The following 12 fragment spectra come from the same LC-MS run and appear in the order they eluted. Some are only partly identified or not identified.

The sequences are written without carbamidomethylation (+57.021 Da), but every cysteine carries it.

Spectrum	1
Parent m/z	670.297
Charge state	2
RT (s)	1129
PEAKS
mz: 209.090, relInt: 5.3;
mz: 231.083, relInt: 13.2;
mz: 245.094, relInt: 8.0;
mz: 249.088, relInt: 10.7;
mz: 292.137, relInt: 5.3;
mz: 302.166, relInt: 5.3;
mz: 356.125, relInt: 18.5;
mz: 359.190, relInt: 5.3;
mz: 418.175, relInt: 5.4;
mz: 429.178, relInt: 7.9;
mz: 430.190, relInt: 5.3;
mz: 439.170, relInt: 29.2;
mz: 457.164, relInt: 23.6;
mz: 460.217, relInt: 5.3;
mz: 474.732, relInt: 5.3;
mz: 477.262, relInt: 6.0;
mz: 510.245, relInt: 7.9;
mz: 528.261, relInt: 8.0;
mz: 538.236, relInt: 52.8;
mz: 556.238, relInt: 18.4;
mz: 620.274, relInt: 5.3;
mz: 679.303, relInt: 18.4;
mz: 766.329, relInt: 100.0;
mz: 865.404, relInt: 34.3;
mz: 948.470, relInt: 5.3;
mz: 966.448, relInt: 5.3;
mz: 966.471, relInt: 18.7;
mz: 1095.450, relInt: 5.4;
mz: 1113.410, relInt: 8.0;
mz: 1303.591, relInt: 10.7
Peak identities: 209.090 -> b2-H2O, 245.094 -> PM[+15.9949] internal, 249.088 -> M[+15.9949]T internal, 356.125 -> b3-H2O, 460.217 -> y4-NH3, 474.732 -> y9-H2O^2+, 556.238 -> b5-H2O, 679.303 -> y6, 766.329 -> y7, 865.404 -> y8, 966.448 -> y9
Possible identities:
1. EPM[+15.9949]TVSSDQMAK (confidence 0.90)
Intensity explained: 50%
Cleavages seen: 4 of 11
Observed mass: 1338.579 Da

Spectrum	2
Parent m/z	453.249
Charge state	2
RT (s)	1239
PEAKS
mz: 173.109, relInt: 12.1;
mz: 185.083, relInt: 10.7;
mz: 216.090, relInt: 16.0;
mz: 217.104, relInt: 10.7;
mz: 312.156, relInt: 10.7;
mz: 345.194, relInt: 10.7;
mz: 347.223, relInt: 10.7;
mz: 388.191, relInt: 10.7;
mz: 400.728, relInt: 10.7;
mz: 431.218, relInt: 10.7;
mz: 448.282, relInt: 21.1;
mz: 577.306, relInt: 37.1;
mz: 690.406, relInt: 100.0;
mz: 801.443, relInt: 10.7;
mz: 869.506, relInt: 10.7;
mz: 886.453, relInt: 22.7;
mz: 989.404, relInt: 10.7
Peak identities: 312.156 -> b3-NH3, 347.223 -> y3, 400.728 -> y7-H2O^2+, 448.282 -> y4, 690.406 -> y6, 801.443 -> y7-NH3
Possible identities:
1. SQLETSLK (confidence 0.90)
Intensity explained: 50%
Cleavages seen: 3 of 7
Observed mass: 904.483 Da

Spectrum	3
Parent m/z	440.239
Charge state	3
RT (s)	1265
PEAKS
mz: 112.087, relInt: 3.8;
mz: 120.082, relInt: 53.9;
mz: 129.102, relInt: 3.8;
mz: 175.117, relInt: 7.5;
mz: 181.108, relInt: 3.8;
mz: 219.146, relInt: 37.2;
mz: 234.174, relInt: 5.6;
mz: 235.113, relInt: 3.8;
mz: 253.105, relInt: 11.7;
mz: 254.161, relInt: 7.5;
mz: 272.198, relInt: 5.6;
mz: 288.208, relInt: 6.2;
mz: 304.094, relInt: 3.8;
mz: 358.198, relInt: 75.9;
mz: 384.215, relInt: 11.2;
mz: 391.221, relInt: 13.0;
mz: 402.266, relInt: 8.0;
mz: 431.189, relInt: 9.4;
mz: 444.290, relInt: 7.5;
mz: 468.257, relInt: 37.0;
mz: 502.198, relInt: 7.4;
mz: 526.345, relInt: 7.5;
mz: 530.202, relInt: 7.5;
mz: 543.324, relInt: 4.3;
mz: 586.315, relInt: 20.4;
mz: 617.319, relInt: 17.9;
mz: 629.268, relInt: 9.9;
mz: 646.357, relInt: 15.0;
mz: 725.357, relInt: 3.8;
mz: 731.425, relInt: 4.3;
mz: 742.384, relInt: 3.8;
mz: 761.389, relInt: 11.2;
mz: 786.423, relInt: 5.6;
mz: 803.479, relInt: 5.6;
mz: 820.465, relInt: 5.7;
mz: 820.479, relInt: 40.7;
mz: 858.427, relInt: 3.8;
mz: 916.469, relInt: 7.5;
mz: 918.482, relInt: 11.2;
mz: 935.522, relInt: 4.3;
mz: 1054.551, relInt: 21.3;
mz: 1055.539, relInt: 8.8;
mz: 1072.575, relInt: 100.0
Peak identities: 112.087 -> imm R-NH3, 120.082 -> imm F, 175.117 -> y1, 219.146 -> a2, 468.257 -> y7^2+, 526.345 -> y4-NH3, 530.202 -> HDNY internal, 586.315 -> y9^2+, 820.479 -> y6, 918.482 -> y7-NH3, 935.522 -> y7, 1054.551 -> y8-H2O, 1055.539 -> y8-NH3, 1072.575 -> y8
Possible identities:
1. FVHDNYVIRR (confidence 0.99)
Intensity explained: 56%
Cleavages seen: 5 of 9
Observed mass: 1317.695 Da

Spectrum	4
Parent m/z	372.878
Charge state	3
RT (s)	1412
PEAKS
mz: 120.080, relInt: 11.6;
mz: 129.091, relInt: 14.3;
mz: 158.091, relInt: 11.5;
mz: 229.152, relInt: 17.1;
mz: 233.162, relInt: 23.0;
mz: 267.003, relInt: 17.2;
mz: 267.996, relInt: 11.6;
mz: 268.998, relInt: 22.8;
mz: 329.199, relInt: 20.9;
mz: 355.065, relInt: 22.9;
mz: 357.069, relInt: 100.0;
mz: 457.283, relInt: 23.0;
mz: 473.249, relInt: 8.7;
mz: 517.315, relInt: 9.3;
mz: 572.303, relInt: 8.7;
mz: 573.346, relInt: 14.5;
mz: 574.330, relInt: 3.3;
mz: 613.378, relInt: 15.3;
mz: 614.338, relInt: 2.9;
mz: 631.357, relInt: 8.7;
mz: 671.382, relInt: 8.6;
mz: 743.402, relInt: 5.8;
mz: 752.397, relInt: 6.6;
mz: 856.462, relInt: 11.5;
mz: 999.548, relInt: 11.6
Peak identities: 120.080 -> imm F, 229.152 -> y4^2+, 233.162 -> a2, 457.283 -> y4, 671.382 -> y6, 856.462 -> y8
Possible identities:
1. FLNAVDPGRK (confidence 0.90)
Intensity explained: 23%
Cleavages seen: 3 of 9
Observed mass: 1115.612 Da

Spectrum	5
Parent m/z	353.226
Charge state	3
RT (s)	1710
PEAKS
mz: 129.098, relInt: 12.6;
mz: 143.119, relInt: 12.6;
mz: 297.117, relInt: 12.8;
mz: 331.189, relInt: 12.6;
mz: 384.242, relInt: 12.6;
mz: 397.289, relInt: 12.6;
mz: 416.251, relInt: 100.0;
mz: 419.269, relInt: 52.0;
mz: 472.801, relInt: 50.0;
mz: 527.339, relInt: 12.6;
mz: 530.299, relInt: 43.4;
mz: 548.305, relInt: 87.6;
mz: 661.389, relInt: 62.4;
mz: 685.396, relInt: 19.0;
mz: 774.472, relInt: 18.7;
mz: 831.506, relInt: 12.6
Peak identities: 416.251 -> y8^2+, 530.299 -> y5-H2O, 548.305 -> y5, 661.389 -> y6, 774.472 -> y7
Possible identities:
1. ILGLIESGKK (confidence 0.99)
Intensity explained: 58%
Cleavages seen: 4 of 9
Observed mass: 1056.656 Da

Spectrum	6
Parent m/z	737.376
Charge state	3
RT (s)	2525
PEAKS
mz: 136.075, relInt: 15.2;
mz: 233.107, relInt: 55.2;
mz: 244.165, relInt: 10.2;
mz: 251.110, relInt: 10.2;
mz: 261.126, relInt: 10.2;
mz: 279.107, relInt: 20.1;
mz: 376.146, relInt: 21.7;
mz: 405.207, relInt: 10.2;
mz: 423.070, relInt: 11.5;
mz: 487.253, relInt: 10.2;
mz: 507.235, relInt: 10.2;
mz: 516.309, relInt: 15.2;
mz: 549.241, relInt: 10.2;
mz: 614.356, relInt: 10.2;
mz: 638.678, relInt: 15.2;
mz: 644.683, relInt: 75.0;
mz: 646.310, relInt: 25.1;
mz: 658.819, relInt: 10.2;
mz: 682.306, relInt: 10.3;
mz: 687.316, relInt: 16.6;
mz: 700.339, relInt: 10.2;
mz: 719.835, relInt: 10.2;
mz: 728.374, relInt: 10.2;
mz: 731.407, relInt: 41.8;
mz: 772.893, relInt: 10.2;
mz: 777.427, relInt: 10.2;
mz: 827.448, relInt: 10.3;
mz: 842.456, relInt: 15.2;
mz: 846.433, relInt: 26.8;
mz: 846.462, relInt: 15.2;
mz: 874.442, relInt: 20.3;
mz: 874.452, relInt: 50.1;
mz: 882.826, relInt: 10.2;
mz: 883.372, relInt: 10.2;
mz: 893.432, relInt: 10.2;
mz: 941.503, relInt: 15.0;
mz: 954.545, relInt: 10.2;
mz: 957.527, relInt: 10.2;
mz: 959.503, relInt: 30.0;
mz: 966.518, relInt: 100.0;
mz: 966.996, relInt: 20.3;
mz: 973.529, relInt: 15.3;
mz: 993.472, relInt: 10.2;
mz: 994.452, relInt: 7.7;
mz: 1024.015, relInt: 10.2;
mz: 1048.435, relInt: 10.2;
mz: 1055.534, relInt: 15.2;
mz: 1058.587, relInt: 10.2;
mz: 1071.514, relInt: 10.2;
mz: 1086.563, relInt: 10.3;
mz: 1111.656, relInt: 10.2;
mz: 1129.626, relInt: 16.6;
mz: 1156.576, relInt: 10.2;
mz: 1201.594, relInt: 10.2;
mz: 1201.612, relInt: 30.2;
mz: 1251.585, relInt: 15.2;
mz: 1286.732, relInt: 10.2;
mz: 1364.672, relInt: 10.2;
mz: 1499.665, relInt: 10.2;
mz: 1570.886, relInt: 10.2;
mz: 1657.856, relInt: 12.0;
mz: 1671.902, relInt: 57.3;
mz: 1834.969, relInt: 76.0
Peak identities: 136.075 -> imm Y, 376.146 -> b3, 516.309 -> y4, 731.407 -> y6, 777.427 -> y13-NH3^2+, 827.448 -> y14-H2O^2+, 846.433 -> y7, 941.503 -> y8-H2O, 959.503 -> y8, 966.518 -> y16^2+, 1024.015 -> y17^2+, 1058.587 -> y9, 1251.585 -> b10, 1364.672 -> b11, 1671.902 -> y14, 1834.969 -> y15
Possible identities:
1. YDPYTQRVEVLDNTQQLK (confidence 0.99)
Intensity explained: 39%
Cleavages seen: 9 of 17
Observed mass: 2209.106 Da

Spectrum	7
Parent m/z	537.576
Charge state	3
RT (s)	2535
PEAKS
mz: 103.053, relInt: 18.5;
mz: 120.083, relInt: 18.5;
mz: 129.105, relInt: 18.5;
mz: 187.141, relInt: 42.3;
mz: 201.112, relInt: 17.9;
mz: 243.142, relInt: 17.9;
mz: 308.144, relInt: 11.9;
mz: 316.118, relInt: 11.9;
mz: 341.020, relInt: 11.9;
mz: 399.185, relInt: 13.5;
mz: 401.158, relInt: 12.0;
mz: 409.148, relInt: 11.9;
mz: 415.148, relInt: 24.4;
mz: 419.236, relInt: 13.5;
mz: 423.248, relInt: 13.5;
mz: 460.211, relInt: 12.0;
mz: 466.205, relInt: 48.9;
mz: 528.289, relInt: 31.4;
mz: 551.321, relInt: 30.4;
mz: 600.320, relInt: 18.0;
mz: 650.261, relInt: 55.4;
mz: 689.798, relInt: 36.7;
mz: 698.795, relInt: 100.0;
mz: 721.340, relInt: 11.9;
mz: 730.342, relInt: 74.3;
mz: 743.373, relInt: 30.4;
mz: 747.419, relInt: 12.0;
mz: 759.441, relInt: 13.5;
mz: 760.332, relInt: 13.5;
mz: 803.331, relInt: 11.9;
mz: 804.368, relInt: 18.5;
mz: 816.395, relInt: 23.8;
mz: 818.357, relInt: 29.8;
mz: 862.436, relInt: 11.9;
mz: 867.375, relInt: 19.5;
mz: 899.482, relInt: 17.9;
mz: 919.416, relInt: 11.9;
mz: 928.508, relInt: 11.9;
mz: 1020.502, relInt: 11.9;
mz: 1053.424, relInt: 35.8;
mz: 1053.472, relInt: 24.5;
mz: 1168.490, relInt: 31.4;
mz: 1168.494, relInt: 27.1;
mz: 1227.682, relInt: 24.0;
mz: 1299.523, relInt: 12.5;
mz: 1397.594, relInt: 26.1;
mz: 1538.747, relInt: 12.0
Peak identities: 120.083 -> imm F, 187.141 -> a2, 650.261 -> y10^2+, 689.798 -> y11-H2O^2+, 698.795 -> y11^2+, 730.342 -> y5, 1053.472 -> y8, 1168.490 -> y9, 1299.523 -> y10
Possible identities:
1. TIPMDGEHFCFTR (confidence 0.90)
Intensity explained: 36%
Cleavages seen: 5 of 12
Observed mass: 1609.706 Da

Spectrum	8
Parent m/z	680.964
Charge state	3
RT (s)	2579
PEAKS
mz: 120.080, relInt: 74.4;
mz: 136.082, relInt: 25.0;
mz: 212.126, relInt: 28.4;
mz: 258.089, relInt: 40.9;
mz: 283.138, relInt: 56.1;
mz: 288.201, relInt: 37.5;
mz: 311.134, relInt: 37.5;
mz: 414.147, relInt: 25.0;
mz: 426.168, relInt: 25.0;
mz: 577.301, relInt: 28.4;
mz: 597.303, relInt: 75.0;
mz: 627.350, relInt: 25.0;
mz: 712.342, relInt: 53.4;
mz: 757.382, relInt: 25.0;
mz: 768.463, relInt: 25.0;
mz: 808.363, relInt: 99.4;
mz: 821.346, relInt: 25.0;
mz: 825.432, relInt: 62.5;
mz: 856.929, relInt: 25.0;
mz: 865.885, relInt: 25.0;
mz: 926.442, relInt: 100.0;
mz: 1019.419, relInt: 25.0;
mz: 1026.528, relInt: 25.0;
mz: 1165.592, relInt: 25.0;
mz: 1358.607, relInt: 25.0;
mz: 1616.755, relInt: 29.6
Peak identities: 120.080 -> imm F, 288.201 -> y2, 311.134 -> b2, 426.168 -> b3, 597.303 -> y5, 712.342 -> y6, 808.363 -> y14^2+, 825.432 -> y7, 865.885 -> y15^2+, 1165.592 -> y11-CH4SO
Possible identities:
1. FYDPCEGM[+15.9949]VTLDGHDIR (confidence 0.90)
Intensity explained: 49%
Cleavages seen: 6 of 16
Observed mass: 2039.870 Da

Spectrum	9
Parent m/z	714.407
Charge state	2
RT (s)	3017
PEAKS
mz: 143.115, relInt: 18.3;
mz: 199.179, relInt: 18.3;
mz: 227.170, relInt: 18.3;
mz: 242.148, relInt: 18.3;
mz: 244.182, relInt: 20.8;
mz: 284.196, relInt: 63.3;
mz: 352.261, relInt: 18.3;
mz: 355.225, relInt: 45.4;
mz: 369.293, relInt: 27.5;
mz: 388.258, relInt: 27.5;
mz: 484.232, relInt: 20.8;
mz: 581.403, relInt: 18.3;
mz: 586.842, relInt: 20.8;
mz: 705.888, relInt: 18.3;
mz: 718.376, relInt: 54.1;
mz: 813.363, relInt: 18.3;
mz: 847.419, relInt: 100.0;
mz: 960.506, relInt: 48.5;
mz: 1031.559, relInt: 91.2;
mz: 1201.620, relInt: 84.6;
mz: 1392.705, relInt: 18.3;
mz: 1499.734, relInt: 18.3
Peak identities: 199.179 -> a2, 284.196 -> b3, 388.258 -> y4, 581.403 -> b6, 718.376 -> y7, 847.419 -> y8, 960.506 -> y9
Possible identities:
1. ILGLAIESQDAGIK (confidence 0.90)
Intensity explained: 42%
Cleavages seen: 5 of 13
Observed mass: 1426.799 Da

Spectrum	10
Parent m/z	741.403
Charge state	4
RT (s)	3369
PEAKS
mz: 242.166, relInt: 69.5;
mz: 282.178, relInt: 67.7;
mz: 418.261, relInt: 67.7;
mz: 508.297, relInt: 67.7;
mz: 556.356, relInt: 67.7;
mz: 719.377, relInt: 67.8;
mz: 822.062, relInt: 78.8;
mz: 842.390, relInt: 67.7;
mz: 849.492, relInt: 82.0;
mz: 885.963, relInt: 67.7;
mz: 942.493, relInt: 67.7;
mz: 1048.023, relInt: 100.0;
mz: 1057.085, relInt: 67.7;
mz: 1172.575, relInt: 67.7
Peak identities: 282.178 -> b3, 556.356 -> y5, 849.492 -> y7, 885.963 -> y15^2+, 942.493 -> y16^2+, 1048.023 -> y18-NH3^2+
Possible identities:
1. IPALLNTQPMLQLEYTATDRHPQALK (confidence 0.60)
2. other (confidence 0.40)
Observed mass: 2961.583 Da

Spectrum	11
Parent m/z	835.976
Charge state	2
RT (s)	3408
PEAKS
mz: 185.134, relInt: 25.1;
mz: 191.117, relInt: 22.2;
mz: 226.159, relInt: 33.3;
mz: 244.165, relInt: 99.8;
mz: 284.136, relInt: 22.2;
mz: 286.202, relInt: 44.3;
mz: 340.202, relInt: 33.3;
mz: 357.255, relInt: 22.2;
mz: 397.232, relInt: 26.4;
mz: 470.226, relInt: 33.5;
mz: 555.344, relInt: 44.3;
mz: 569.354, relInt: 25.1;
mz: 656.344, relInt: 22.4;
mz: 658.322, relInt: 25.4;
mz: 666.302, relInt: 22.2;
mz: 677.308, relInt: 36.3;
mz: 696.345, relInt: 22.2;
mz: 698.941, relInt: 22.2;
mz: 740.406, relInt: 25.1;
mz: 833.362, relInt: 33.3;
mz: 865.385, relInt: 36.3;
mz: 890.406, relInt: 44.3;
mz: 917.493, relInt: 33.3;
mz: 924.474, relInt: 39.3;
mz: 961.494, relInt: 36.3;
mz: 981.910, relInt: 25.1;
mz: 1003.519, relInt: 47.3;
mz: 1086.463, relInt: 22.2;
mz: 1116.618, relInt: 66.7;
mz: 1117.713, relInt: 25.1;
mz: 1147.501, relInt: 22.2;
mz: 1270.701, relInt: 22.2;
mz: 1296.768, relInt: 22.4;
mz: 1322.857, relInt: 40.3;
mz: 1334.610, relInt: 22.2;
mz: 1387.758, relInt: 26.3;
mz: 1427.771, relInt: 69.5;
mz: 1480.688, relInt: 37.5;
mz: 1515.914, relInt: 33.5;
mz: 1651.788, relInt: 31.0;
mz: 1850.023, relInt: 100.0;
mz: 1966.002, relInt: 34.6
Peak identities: 244.165 -> y2, 357.255 -> y3, 555.344 -> y5, 569.354 -> y10^2+, 1003.519 -> b8, 1116.618 -> b9, 1427.771 -> b12
Possible identities:
1. FRETLQDLLPTLPK (confidence 0.90)
Intensity explained: 25%
Cleavages seen: 5 of 13
Observed mass: 1669.937 Da

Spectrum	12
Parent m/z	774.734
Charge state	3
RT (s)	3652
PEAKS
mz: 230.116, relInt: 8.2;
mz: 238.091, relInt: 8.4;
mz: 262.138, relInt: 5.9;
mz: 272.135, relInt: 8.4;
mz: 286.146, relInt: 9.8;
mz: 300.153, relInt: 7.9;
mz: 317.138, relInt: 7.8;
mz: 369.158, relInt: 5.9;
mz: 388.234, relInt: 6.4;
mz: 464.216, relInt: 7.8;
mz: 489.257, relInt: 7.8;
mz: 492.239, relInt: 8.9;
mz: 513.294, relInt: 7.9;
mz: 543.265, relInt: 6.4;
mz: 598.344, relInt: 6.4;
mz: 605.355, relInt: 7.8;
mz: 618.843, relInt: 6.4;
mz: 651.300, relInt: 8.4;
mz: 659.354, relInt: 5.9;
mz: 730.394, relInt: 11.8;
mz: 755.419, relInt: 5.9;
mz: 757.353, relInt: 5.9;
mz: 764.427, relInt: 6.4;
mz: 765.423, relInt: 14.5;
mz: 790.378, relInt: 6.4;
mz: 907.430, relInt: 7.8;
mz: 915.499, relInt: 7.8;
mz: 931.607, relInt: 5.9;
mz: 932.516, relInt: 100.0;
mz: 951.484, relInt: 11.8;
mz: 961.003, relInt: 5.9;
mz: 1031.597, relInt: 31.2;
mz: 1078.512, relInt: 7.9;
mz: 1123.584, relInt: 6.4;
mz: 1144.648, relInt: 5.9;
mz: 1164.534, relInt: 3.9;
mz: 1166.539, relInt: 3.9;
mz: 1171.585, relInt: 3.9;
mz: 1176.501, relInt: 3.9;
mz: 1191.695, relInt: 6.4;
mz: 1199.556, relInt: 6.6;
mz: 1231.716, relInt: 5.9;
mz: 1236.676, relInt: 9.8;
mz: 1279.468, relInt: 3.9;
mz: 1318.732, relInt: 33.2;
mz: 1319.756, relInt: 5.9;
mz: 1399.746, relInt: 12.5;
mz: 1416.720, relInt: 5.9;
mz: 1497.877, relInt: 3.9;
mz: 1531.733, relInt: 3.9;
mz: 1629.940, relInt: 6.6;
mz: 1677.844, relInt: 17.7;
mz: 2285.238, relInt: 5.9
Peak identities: 262.138 -> a3, 388.234 -> y4, 618.843 -> y12^2+, 764.427 -> y8-NH3, 951.484 -> y17-H2O^2+, 1123.584 -> y11, 1236.676 -> y12, 1399.746 -> y13, 1677.844 -> y15
Possible identities:
1. TTSLELFMYLNEVAGKHGVGR (confidence 0.90)
Intensity explained: 16%
Cleavages seen: 5 of 20
Observed mass: 2321.180 Da

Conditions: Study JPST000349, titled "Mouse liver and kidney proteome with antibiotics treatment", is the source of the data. The sample is from Mus musculus. The sample: material: liver. The enzyme used for digestion was trypsin. Instrument | TripleTOF 5600.